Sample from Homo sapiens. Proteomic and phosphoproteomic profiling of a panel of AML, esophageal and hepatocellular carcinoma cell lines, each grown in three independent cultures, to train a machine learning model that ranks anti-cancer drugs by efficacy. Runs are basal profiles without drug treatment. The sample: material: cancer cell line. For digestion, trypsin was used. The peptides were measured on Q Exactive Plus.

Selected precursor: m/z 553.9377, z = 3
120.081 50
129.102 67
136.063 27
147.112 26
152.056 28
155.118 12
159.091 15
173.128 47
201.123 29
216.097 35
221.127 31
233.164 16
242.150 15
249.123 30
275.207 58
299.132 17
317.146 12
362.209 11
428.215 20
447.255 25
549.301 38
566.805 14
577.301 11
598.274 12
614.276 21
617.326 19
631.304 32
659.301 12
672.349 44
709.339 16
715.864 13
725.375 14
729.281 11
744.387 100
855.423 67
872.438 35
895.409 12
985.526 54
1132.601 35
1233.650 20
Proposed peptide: LSQTFLQLS[Phospho]DGDKK (99%)
Modified residues: phosphorylation on S9
Monoisotopic mass: 1658.7917 Da
Bonds covered: 6 of 13
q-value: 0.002
Protein match: Dedicator of cytokinesis protein 2 (DOCK2, Q92608)
Precursor neutral mass: 1658.791 Da
Order taken from the database: L1-S2, Q3-F5, L6-L8, S9-D10, G11-D12
Peak annotations:
mz,ion
120.08,immonium F
129.10,y1-H2O
147.11,y1
173.13,a2
201.12,b2
216.10,SQ internal
221.13,TF-CO internal
242.15,LQ internal
249.12,TF internal
275.21,y2
299.13,SQT-H2O internal
317.15,SQT internal
362.21,TFL internal
447.26,y4
549.30,a5
566.81,y10-H3PO4 2+
577.30,b5
617.33,y11-H3PO4 2+
631.30,y6-H3PO4
729.28,y6
744.39,y7-H3PO4
872.44,y8-H3PO4
985.53,y9-H3PO4
1132.60,y10-H3PO4
1233.65,y11-H3PO4